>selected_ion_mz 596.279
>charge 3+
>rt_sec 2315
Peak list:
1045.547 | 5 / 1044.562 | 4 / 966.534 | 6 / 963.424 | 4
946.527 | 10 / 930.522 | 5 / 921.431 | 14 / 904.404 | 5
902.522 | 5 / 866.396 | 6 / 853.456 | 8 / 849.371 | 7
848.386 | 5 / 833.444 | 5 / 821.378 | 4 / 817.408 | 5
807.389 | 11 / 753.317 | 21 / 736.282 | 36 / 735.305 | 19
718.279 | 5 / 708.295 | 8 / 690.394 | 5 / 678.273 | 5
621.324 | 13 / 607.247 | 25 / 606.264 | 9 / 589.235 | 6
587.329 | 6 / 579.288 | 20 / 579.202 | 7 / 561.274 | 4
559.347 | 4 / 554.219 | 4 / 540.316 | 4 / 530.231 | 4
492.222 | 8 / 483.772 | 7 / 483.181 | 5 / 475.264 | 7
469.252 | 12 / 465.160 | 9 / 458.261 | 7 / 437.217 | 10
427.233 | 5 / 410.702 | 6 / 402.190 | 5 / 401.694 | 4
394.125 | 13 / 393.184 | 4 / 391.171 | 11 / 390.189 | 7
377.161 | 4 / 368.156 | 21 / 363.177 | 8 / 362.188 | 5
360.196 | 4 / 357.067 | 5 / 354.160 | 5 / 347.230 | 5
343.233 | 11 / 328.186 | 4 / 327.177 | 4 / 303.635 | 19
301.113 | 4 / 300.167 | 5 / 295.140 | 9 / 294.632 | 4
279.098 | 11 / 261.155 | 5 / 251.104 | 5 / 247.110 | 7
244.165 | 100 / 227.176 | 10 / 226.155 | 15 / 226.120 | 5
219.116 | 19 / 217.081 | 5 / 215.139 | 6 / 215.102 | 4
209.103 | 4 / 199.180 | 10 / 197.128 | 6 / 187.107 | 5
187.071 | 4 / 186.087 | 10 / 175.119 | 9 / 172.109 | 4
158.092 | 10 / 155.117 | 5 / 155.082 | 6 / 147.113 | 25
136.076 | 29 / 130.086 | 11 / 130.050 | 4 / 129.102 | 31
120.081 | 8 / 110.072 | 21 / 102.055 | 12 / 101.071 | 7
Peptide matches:
1. QAAHTDEINADYDVPK (high)
Mods: none
Calculated monoisotopic mass: 1785.8170 Da
Cleavages seen: 8 of 15
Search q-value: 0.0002
Source protein: Nucleolar complex protein 2 (Noc2, Q9VIF0)
Location: 652-667
Ion assignments:
  101.071 a1
  102.055 Imm-E
  110.072 Imm-H
  129.102 y1-H2O
  130.086 y1-NH3
  136.076 Imm-Y
  147.113 y1
  158.092 int(NA-CO)
  172.109 a2
  186.087 int(NA)
  187.071 int(AD)
  187.107 int(DV-CO)
  197.128 int(VP)
  209.103 int(AH)
  215.102 int(DV)
  217.081 int(TD)
  226.155 y2-H2O
  244.165 y2
  251.104 int(DY-CO)
  279.098 int(DY)
  301.113 int(NAD)
  303.635 b6-H2O++
  343.233 y3
  368.156 b7-H2O++
  377.161 b7++
  390.189 b4-H2O
  391.171 b4-NH3
  394.125 int(DYD)
  458.261 y4
  465.160 int(ADYD)
  483.181 int(HTDE)
  492.222 b5-NH3
  606.264 b6-H2O
  607.247 b6-NH3
  621.324 y5
  735.305 b7-H2O
  753.317 b7
  807.389 y7
  821.378 y15-NH3++
  848.386 b8-H2O
  849.371 b8-NH3
  866.396 b8
  904.404 y8-NH3
  921.431 y8
  963.424 b9-NH3

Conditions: Sample species: Drosophila melanogaster. Digestion enzyme: trypsin. Spectra from Q Exactive, fragmentation method HCD.